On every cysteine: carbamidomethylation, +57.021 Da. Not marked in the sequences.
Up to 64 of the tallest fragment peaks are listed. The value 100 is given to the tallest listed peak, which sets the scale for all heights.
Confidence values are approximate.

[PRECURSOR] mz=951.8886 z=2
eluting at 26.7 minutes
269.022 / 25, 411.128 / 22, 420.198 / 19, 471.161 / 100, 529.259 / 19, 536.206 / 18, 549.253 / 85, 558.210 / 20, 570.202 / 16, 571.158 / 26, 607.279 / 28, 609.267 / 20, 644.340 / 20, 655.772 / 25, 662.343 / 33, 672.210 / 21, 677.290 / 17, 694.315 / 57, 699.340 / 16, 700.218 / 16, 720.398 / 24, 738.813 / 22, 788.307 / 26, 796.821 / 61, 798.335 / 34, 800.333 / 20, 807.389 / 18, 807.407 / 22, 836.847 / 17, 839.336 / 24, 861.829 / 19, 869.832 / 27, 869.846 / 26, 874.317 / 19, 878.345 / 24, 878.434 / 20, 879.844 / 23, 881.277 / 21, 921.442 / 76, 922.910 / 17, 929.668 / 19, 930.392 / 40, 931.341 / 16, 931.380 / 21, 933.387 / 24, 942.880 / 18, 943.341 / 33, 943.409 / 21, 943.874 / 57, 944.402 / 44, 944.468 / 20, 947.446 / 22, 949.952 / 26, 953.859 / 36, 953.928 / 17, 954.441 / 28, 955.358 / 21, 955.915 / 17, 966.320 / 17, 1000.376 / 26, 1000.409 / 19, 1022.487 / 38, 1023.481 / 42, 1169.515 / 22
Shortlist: {"FYCSCYTNLSCKEK[Carbamyl]": "uncertain", "FYCSCYTNLSCK[Carbamyl]EK": "uncertain"}
Assigned peaks (top candidate): {"607.279": "y4", "694.315": "y5", "807.407": "y6", "921.442": "y7", "1022.487": "y8", "796.821": "y12++", "878.345": "y13++", "471.161": "b3", "558.210": "b4", "881.277": "b6", "677.290": "y5-NH3", "788.307": "y12-NH3++", "869.846": "y13-NH3++", "700.218": "b5-H2O", "942.880": "p-H2O++", "411.128": "internal-YCS", "571.158": "internal-YCSC"}

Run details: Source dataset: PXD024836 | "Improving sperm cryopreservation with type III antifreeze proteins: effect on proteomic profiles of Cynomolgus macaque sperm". Recorded for this sample: organism: Macaca fascicularis; material: sperm. Digestion was done with trypsin. MS/MS acquired on timsTOF Pro.